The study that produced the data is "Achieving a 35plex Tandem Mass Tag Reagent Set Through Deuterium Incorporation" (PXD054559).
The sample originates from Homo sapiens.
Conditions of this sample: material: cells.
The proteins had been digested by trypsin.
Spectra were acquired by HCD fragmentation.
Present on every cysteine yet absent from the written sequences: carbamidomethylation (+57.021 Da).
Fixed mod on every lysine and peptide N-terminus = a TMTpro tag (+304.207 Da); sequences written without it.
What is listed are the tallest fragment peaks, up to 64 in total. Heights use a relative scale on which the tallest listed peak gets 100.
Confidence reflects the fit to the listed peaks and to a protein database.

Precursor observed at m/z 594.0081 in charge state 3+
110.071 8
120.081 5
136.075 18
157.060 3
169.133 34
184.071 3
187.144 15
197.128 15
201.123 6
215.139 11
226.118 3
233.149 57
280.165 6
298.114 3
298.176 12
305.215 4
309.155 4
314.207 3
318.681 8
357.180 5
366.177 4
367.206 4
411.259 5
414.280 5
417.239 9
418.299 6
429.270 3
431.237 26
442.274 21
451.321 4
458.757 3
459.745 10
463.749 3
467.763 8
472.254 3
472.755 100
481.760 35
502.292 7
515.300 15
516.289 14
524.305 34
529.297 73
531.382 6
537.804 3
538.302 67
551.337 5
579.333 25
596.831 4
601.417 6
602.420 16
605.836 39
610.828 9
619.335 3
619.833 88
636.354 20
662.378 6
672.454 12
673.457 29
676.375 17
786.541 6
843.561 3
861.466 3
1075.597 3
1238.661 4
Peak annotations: 233.149 -> y2 | 429.270 -> y4 | 442.274 -> b1 | 579.333 -> b2 | 636.354 -> b3 | 318.681 -> b3++ | 367.206 -> b4++ | 861.466 -> b5 | 431.237 -> b5++ | 481.760 -> b6++ | 1075.597 -> b7 | 538.302 -> b7++ | 1238.661 -> b8 | 619.833 -> b8++ | 676.375 -> b9++ | 215.139 -> y2-H2O | 314.207 -> y3-H2O | 411.259 -> y4-H2O | 472.755 -> b6-H2O++ | 529.297 -> b7-H2O++ | 610.828 -> b8-H2O++ | 414.280 -> a1 | 551.337 -> a2 | 169.133 -> int(PV-CO) | 197.128 -> int(PV) | 201.123 -> int(VT) | 226.118 -> int(PQ) | 280.165 -> int(PVT-H2O) | 298.176 -> int(PVT) | 110.071 -> imm(H) | 136.075 -> imm(Y) | 305.215 -> tag ion
ID: HHGPQTLYLPVTL
Probability correct: 0.99
PTMs: only the fixed ones | Elemental formula: C77[13C]7H131N19[15N]2O21 | Precursor mass error: +1.2 ppm | Explained intensity: 71% | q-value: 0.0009 | Organism: Homo sapiens | Measured neutral mass: 1779.002 Da